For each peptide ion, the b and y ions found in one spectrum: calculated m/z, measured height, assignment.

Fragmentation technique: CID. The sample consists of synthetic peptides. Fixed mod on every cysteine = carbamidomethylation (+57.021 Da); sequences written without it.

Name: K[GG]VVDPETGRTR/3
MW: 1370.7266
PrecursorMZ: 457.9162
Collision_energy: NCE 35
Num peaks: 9
295.672 70 y5++
342.214 60 b2+
408.720 999 y7++
441.282 30 b3+
442.230 20 b7++
466.233 20 y8++
515.767 350 y9++
556.309 270 b4+
565.302 50 y10++

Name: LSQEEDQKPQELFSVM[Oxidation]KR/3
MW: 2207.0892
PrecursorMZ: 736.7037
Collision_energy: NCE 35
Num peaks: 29
329.182 35 b3+
392.213 35 y6++
448.755 70 y7++
450.249 53 y3+
458.225 70 b4+
513.276 35 y8++
549.318 70 y4+
587.267 53 b5+
625.832 561 y10++
636.350 315 y5+
656.804 70 b11++
689.879 333 y11++
702.294 350 b6+
713.346 140 b12++
753.909 386 y12++
783.418 368 y6+
786.881 35 b13++
811.422 648 y13++
830.353 105 b7+
875.943 789 y14++
896.502 105 y7+
940.465 999 y15++
958.448 105 b8+
1004.494 263 y16++
1017.496 35 b17++
1025.545 53 y8+
1048.010 210 y17++
1250.656 105 y10+
1312.602 35 b11+

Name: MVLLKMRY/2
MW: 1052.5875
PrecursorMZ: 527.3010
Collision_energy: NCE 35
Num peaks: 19
182.081 40 y1+
231.116 370 b2+
299.163 90 y4++
338.182 70 y2+
344.200 380 b3+
355.705 60 y5++
358.714 20 b6++
412.247 999 y6++
436.764 310 b7++
457.284 60 b4+
461.781 240 y7++
469.223 450 y3+
585.379 20 b5+
597.318 709 y4+
710.402 539 y5+
716.420 30 b6+
823.486 549 y6+
872.521 50 b7+
922.554 50 y7+

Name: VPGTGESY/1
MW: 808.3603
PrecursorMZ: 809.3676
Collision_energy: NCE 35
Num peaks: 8
269.113 20 y2+
355.198 40 b4+
412.219 40 b5+
541.262 260 b6+
556.225 50 y5+
613.246 80 y6+
628.294 330 b7+
710.299 999 y7+

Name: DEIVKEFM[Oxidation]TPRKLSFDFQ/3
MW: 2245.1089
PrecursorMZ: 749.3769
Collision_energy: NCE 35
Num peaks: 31
245.077 200 b2+
294.145 170 y2+
358.161 200 b3+
457.229 90 b4+
555.263 20 b9++
556.240 20 y4+
569.306 20 y9++
585.324 10 b5+
603.789 40 b10++
619.830 60 y10++
643.272 40 y5+
681.840 30 b11++
693.348 50 y11++
714.367 130 b6+
756.356 20 y6+
766.882 180 y12++
802.429 100 b13++
831.403 410 y13++
845.945 100 b14++
861.435 30 b7+
884.451 130 y7+
895.451 809 y14++
919.479 230 b15++
944.985 969 y15++
976.993 999 b16++
1001.527 170 y16++
1008.471 30 b8+
1050.527 839 b17++
1109.518 20 b9+
1137.605 20 y9+
1238.653 10 y10+

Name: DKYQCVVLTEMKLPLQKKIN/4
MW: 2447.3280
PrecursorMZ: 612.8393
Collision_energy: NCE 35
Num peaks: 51
244.129 40 b2+
315.700 10 y5++
348.145 30 b5++
361.241 10 y9+++
372.242 10 y6++
374.240 30 y3+
397.679 50 b6++
404.921 30 y10+++
407.193 30 b3+
420.769 40 y7++
447.213 80 b7++
477.311 50 y8++
481.618 250 y12+++
499.248 70 b12+++
502.335 60 y4+
503.755 50 b8++
519.313 160 y13+++
535.251 30 b4+
536.942 70 b13+++
541.358 150 y9++
552.336 80 y14+++
554.279 60 b9++
569.293 50 b14+++
585.358 150 y15+++
618.800 20 b10++
630.393 40 y5+
638.702 50 y16+++
649.674 20 b16+++
671.400 300 y11++
681.388 40 y17+++
684.320 20 b11++
692.372 20 b17+++
695.282 130 b5+
721.924 999 y12++
735.071 10 b18+++
735.743 290 y18+++
743.477 20 y6+
748.368 60 b12++
772.765 80 b19+++
778.466 909 y13++
794.350 210 b6+
804.910 160 b13++
828.000 330 y14++
840.530 110 y7+
853.436 70 b14++
877.534 50 y15++
893.419 210 b7+
909.978 10 b15++
953.614 30 y8+
957.549 90 y16++
1006.503 60 b8+

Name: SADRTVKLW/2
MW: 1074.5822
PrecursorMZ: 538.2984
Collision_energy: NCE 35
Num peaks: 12
205.097 130 y1+
318.181 210 y2+
379.711 40 b7++
401.750 100 y6++
430.204 30 b4+
436.253 999 b8++
446.276 70 y3+
459.264 20 y7++
630.321 200 b6+
758.416 509 b7+
871.500 170 b8+
917.520 10 y7+